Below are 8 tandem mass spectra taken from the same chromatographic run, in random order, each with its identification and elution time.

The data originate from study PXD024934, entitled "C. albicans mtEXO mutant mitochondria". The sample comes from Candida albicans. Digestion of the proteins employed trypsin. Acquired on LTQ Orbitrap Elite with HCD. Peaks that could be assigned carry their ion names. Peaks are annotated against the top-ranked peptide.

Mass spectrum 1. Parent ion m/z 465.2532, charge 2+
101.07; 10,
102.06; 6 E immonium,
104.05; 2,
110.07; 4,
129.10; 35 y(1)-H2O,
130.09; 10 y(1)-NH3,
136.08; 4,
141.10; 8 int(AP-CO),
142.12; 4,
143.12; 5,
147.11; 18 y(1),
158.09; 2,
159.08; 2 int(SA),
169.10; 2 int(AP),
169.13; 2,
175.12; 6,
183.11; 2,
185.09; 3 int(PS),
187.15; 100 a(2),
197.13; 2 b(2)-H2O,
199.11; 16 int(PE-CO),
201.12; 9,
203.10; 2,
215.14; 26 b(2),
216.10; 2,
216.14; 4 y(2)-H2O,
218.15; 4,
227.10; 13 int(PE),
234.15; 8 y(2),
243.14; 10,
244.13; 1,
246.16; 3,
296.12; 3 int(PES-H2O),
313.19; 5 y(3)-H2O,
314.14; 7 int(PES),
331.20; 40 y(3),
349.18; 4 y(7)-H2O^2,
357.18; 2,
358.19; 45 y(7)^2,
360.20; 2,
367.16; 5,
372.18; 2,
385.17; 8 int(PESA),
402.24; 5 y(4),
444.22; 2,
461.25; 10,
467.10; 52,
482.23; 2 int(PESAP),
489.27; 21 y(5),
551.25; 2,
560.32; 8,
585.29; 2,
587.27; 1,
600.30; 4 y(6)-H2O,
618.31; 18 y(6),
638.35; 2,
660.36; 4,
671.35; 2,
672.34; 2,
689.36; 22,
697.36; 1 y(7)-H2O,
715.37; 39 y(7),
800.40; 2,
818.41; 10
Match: TLPESAPSK
P(correct): 99%
Competing matches: none found
tR = 28.2 min

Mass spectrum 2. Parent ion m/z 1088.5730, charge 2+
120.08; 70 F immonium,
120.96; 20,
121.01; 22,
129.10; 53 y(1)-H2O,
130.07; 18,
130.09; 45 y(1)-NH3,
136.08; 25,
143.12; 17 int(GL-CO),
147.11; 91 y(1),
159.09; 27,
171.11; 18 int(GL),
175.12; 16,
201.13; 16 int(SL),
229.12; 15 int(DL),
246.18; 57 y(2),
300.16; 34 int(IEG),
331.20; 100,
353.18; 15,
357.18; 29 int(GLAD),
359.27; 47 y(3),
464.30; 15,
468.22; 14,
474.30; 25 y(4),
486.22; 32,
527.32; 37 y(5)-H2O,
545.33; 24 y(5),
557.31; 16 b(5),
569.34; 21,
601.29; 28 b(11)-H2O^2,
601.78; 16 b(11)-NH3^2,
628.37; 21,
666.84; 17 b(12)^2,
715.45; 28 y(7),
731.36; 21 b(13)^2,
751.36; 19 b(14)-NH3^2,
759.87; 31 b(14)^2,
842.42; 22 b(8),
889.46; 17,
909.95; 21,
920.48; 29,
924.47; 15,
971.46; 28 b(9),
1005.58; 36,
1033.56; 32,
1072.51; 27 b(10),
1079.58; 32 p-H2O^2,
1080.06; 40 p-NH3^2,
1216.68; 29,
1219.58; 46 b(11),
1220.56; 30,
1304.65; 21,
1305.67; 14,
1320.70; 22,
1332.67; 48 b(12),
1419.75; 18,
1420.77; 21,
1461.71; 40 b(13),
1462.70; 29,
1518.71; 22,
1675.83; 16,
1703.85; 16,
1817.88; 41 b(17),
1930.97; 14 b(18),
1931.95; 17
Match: RAESLNGNETFIEGLADLVK
P(correct): 99%
Competing matches: none found
tR = 146.4 min

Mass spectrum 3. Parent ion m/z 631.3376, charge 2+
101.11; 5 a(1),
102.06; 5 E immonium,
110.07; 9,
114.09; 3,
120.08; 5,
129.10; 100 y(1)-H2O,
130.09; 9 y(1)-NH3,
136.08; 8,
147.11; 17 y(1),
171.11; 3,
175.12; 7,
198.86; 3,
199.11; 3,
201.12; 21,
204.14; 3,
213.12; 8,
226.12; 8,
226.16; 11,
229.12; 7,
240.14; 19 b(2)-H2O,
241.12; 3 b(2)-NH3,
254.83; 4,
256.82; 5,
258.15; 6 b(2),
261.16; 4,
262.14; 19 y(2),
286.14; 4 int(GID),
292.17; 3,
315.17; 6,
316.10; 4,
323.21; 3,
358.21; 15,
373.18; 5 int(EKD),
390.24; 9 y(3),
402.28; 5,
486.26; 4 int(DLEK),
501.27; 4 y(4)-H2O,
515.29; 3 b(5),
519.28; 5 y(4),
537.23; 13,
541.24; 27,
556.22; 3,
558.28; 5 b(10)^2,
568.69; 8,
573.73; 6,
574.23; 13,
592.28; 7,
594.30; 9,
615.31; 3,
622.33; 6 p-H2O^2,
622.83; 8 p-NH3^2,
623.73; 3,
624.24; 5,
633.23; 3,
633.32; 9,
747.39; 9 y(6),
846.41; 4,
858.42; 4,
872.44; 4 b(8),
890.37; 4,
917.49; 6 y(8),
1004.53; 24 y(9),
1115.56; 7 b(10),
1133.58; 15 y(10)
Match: KESGIDLEKDK
P(correct): 99%
Competing matches: none found
tR = 27.9 min

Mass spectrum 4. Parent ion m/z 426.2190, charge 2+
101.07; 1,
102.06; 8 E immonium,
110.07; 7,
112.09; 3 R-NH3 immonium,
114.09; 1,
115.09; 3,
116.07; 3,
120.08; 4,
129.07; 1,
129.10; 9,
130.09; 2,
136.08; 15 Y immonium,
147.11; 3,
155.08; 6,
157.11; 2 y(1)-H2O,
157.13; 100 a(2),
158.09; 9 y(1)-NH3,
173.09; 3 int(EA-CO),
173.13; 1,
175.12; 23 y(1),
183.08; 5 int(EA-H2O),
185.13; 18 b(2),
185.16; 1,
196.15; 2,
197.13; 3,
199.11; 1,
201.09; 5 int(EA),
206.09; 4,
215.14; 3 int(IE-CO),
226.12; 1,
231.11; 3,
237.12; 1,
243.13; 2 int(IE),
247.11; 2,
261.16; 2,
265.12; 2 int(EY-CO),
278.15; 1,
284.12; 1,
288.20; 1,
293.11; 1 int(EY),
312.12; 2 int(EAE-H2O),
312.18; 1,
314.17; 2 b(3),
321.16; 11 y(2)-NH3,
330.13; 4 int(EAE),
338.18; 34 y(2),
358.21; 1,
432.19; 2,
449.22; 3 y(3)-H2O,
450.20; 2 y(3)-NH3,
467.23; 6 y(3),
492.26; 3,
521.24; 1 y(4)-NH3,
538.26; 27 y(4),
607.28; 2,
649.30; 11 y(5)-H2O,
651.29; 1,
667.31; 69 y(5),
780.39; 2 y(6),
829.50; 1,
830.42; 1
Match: AIEAEYR
P(correct): 99%
Competing matches: none found
tR = 31.0 min

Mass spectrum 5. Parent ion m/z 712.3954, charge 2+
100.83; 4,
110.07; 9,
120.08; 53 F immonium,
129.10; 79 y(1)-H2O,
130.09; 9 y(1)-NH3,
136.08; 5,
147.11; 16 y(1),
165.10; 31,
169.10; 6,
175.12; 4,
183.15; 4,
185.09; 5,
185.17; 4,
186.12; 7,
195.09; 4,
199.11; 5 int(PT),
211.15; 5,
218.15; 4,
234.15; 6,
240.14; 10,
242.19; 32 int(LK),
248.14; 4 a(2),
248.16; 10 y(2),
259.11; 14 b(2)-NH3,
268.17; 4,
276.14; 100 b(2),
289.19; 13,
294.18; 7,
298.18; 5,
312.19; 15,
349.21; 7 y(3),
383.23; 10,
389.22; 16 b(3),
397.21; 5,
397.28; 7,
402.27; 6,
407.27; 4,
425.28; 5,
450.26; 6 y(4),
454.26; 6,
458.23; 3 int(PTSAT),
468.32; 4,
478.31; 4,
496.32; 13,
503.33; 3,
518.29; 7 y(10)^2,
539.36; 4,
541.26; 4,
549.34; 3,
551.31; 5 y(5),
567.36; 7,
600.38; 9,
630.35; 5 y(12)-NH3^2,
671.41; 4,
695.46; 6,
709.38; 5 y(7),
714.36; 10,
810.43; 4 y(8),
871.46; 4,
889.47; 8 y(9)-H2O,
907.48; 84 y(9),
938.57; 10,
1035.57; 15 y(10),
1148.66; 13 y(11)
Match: FQLKPTSATTTTK
P(correct): 99%
Competing matches: none found
tR = 39.5 min

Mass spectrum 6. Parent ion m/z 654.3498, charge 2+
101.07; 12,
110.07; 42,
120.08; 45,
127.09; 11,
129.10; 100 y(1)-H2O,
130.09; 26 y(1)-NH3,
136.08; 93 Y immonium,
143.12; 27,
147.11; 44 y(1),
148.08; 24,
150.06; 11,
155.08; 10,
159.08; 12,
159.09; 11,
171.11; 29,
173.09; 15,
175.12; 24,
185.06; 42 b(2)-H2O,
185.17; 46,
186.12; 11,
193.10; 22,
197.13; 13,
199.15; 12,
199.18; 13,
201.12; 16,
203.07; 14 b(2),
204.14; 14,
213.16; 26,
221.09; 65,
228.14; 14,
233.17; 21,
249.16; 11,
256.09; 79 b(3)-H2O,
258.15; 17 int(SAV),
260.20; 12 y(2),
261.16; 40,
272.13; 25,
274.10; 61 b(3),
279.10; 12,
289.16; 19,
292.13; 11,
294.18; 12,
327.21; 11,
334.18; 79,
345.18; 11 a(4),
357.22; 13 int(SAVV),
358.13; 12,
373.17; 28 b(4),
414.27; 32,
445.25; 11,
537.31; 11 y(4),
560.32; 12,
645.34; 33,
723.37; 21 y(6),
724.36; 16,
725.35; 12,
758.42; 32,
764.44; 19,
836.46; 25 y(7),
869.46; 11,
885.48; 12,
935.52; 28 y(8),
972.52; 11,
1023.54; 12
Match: DSAVVLADNYIK
P(correct): 99%
Competing matches: none found
tR = 88.3 min

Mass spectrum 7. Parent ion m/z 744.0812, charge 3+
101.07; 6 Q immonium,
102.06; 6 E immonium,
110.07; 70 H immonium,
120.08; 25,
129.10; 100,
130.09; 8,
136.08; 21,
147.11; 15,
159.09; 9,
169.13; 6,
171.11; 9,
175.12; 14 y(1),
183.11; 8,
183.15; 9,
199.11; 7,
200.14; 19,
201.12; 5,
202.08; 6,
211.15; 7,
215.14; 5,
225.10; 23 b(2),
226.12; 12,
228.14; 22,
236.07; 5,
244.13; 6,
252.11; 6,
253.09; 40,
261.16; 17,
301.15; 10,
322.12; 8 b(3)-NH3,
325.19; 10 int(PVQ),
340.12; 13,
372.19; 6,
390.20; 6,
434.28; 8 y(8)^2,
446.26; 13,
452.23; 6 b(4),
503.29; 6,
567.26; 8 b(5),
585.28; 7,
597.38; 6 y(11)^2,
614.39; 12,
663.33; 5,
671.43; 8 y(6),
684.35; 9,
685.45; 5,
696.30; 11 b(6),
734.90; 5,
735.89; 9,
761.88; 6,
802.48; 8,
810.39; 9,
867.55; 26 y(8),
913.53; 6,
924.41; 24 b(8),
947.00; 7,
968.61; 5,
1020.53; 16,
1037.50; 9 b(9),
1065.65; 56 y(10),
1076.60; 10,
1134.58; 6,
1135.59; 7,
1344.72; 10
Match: HSNIDEIDIKPTPVQIAAIR
P(correct): 99%
Competing matches: none found
tR = 92.0 min

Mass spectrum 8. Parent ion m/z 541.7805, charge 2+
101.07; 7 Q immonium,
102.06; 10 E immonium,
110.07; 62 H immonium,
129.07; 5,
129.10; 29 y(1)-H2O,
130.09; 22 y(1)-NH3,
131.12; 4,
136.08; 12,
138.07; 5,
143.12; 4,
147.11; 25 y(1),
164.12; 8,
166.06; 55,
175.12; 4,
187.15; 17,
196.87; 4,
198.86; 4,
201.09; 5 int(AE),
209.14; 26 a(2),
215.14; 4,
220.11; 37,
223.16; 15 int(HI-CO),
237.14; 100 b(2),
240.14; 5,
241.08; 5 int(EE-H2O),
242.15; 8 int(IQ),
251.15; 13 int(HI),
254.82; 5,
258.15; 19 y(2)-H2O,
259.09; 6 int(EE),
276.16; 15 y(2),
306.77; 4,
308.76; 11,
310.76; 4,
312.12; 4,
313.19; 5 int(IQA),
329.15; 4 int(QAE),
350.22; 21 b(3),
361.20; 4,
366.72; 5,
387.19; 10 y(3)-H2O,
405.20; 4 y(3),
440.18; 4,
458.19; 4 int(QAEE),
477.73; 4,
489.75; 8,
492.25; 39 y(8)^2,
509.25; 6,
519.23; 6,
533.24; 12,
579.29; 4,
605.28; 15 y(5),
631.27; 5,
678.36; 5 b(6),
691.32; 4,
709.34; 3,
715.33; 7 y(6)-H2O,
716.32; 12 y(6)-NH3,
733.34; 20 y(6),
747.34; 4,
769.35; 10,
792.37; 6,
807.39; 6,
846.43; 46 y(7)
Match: VHIQAEEEK
P(correct): 99%
Competing matches: none found
tR = 23.7 min